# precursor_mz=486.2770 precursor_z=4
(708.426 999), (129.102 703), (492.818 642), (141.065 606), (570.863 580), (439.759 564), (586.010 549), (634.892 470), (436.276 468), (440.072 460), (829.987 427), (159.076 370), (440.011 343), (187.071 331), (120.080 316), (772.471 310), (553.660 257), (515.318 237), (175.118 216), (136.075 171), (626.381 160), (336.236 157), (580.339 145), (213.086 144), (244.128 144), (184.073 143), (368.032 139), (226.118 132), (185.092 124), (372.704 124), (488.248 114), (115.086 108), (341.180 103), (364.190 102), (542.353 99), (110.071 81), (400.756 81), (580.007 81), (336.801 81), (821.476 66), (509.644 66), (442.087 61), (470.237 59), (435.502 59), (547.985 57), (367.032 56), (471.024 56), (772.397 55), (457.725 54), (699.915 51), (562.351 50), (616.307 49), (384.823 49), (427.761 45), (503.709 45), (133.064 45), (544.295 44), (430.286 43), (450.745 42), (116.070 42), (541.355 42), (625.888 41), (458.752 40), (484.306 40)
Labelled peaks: 175.118 = y1, 430.286 = y3, 336.236 = y5²⁺, 400.756 = y6²⁺, 436.276 = y7²⁺, 492.818 = y8²⁺, 542.353 = y9²⁺, 570.863 = y10²⁺, 634.892 = y11²⁺, 708.426 = y12²⁺, 772.471 = y13²⁺, 515.318 = y13³⁺, 829.987 = y14²⁺, 553.660 = y14³⁺, 586.010 = y15³⁺, 439.759 = y15⁴⁺, 187.071 = b2, 541.355 = y4-NH3, 427.761 = y7-NH3²⁺, 484.306 = y8-NH3²⁺, 562.351 = y10-NH3²⁺, 625.888 = y11-H2O²⁺, 626.381 = y11-NH3²⁺, 699.915 = y12-NH3²⁺, 821.476 = y14-NH3²⁺, 159.076 = a2, 185.092 = DP-CO internal, 213.086 = DP internal, 244.128 = DK internal, 341.180 = PDK internal, 488.248 = PDKF internal, 616.307 = PDKFQ internal, 120.080 = imm(F), 440.011 = y15⁴⁺+i
Putative peptide: ADPDKFQGVIAELKVRR 99%
Elemental formula: C86H144N26O25 | Monoisotopic mass: 1941.0796 Da | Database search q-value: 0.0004 | Taxon: Homo sapiens | Measured neutral mass: 1941.079 Da

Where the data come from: Sample origin: Homo sapiens. Experimental condition: material: tumor tissue; clinical group: clear cell renal cell carcinoma; extract: HLA class II peptides (Tü39 and L243 immunoprecipitation). Digestion enzyme: none used. The instrument in this experiment was LTQ Orbitrap; ions were fragmented by HCD.